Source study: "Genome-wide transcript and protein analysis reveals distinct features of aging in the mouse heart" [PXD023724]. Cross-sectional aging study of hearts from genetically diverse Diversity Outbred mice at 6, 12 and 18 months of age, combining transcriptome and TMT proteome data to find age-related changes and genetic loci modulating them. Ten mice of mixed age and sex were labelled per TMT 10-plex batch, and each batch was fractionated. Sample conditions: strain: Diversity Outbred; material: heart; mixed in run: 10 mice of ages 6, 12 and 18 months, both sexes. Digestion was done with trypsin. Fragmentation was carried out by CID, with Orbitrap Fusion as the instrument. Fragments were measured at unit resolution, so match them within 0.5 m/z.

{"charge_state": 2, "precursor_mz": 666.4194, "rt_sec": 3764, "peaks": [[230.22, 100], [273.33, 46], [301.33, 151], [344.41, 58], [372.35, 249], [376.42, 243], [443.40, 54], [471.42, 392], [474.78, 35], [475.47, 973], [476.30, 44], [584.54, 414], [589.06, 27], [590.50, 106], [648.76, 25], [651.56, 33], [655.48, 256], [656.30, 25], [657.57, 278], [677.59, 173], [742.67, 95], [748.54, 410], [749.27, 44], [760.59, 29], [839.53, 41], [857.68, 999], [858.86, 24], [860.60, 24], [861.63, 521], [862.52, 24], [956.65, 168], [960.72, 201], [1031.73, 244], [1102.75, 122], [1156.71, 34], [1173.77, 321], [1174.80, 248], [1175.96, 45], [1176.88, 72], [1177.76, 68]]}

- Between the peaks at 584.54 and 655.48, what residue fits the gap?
  Between the peaks lies a gap of 70.94, matching alanine (A), for which the residue mass is 71.04.

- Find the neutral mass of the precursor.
  It is 1330.824 Da, since (m/z − 1.00728) × 2 gives that value.

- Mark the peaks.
  857.68 (b_7), 475.47 (y_2), 861.63 (y_6), 584.54 (b_4), 748.54 (y_5), 471.42 (b_3), 657.57 (p-H2O++), 655.48 (b_5), 372.35 (b_2), 1031.73 (y_8), 376.42 (y_1), 960.72 (y_7), 677.59 (y_4), 956.65 (b_8), 301.33 (b_1), 590.50 (y_3), 742.67 (b_6), 344.41 (a_2), 443.40 (a_3), 273.33 (a_1), 476.30 (y_2 isotope), 839.53 (b_7-H2O), 656.30 (b_5 isotope), 858.86 (b_7 isotope), 862.52 (y_6 isotope)

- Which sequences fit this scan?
  (+229.16)-AAVLASDVK(+229.16)
Certainty: firm, 99%
Could also be: none found

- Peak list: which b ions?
  b1, b2, b3, b4, b5, b6, b7 and b8.

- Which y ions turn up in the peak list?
  y1, y2, y3, y4, y5, y6, y7 and y8.

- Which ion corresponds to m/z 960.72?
  The identity of the m/z 960.72 peak is y_7: the last 7 residues (VLASDVK), charge 1+.

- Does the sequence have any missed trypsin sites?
  Zero.